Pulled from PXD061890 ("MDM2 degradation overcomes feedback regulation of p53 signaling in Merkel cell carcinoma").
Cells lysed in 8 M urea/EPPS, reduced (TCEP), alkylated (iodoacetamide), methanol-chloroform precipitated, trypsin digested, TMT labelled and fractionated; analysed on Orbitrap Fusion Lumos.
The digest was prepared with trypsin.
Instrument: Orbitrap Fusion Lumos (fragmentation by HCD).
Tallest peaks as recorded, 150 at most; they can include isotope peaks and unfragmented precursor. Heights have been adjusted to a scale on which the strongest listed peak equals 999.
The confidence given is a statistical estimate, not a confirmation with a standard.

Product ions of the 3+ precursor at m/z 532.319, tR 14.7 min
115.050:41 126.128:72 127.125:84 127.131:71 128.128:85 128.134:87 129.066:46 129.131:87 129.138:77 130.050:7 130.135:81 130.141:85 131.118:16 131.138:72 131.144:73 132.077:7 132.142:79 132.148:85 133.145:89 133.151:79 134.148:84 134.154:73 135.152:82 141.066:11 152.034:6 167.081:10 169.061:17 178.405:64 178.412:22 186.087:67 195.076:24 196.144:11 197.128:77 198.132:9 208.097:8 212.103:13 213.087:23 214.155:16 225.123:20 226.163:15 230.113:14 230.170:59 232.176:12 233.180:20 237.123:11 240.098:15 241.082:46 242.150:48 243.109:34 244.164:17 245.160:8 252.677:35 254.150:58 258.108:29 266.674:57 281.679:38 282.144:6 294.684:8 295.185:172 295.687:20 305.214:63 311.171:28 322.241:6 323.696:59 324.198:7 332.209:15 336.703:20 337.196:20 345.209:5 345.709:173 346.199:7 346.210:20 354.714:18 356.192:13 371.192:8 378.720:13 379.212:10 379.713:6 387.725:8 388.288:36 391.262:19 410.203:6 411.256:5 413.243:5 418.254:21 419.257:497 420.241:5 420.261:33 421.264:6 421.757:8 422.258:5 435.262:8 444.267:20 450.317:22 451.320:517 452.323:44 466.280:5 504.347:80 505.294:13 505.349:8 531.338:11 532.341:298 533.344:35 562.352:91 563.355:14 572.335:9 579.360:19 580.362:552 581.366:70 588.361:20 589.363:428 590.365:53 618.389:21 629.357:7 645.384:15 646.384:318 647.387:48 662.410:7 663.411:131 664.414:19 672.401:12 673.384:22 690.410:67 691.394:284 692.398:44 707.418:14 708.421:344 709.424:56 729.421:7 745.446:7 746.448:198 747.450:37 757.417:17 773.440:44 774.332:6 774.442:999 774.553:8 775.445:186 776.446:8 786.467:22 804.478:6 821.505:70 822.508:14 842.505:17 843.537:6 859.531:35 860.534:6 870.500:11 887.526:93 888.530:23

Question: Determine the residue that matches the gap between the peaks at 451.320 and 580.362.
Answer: Measured gap 129.042 versus residue mass 129.043: a match to glutamate (E).

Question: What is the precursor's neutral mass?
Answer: In daltons, 1593.935, from (m/z − 1.00728) × 3.

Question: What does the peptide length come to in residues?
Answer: Length: 9 residues.

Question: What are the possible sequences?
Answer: (tmtpro)-NIGGQIQEK(tmtpro)
Reliability: almost certain
Close rivals: none close

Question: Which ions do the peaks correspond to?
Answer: 774.44 b5; 580.36 y2; 451.32 y1; 419.26 b1; 589.36 b3; 708.42 y3; 646.38 b4; 691.39 y3-NH3; 746.45 a5; 775.45 b5+i; 345.71 y3-H2O(2+); 887.53 b6; 562.35 y2-H2O; 133.15 reporter ion; 129.13 reporter ion; 128.13 reporter ion; 130.14 reporter ion; 132.15 reporter ion; 128.13 reporter ion; 134.15 reporter ion; 127.13 reporter ion; 135.15 reporter ion; 130.14 reporter ion; 504.35 a2; 132.14 reporter ion; 133.15 reporter ion; 129.14 reporter ion; 134.15 reporter ion; 131.14 reporter ion; 126.13 reporter ion; 131.14 reporter ion; 127.13 reporter ion; 581.37 y2+i; 821.51 y4; 690.41 y3-H2O; 186.09 GQ internal; 305.21 tag ion; 709.42 y3+i; 590.37 b3+i; 242.15 QI internal; 647.39 b4+i; 452.32 y1+i; 692.40 y3-NH3+i; 115.05 GG internal; 281.68 y2-H2O(2+); 747.45 a5+i; 859.53 a6; 243.11 GGQ internal; 420.26 b1+i; 258.11 QE internal; 888.53 b6+i; 618.39 a4; 346.21 y3-H2O(2+)+i; 391.26 a1; 354.71 y3(2+); 757.42 b5-NH3; 214.16 QI-CO internal; 240.10 QE-H2O internal; 226.16 y1(2+); 822.51 y4+i; 563.36 y2-H2O+i; 230.11 QE-CO internal; 356.19 IGGQ internal; 870.50 b6-NH3; 572.34 b3-NH3; 371.19 IQE internal; 505.35 a2+i; 776.45 b5+2i; 346.20 y3-NH3(2+); 629.36 b4-NH3; 804.48 y4-NH3; 421.26 b1+2i; 860.53 a6+i; 411.26 y4(2+); 466.28 y5-H2O(2+)